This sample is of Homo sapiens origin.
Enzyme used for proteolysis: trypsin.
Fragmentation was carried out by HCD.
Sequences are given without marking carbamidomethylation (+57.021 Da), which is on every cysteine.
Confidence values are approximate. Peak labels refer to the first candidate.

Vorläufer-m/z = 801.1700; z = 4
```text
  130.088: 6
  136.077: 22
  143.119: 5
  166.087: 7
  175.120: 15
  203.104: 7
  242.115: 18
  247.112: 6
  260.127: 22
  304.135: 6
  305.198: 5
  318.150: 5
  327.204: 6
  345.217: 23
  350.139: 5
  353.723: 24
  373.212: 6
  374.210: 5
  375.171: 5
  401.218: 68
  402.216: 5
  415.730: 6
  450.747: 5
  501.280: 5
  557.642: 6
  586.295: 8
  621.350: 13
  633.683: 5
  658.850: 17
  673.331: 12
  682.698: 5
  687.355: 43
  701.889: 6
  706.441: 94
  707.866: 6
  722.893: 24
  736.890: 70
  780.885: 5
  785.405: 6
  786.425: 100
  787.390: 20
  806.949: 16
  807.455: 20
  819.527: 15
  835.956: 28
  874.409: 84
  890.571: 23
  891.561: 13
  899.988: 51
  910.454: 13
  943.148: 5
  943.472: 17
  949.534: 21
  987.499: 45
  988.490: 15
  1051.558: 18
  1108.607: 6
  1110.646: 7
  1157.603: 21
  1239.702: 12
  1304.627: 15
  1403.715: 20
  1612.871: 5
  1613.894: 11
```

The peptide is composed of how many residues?
Residue count: 30.

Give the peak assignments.
| m/z | ion |
|---|---|
| 175.120 | y1 +R |
| 401.218 | y3 +PE |
| 586.295 | y5 +GQ |
| 673.331 | y6 +S |
| 874.409 | y8 +SN |
| 987.499 | y9 +L |
| 1157.603 | y11 +GL |
| 1304.627 | y12 +M(+15.99) |
| 1403.715 | y13 +V |
| 621.350 | b5 |
| 450.747 | b8 2+ +AHA |
| 658.850 | b12 2+ |
| 687.355 | b13 2+ +G |
| 736.890 | b14 2+ +V |
| 786.425 | b15 2+ +V |
| 835.956 | b16 2+ +V |
| 557.642 | b16 3+ |
| 899.988 | b17 2+ +Q |
| 949.534 | b18 2+ +V |
| 1051.558 | b20 2+ +M(+15.99)G |
| 247.112 | internal VM(+15.99) |
| 304.135 | internal VM(+15.99)G |
| 318.150 | internal M(+15.99)GL |
| 327.204 | internal VVQ |
| 373.212 | internal ATLS |
| 375.171 | internal QVM(+15.99) |

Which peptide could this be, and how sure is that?
IRHVDAHATLSDGVVVQVM(+15.99)GLLSNSGQPER
Probability: 0.99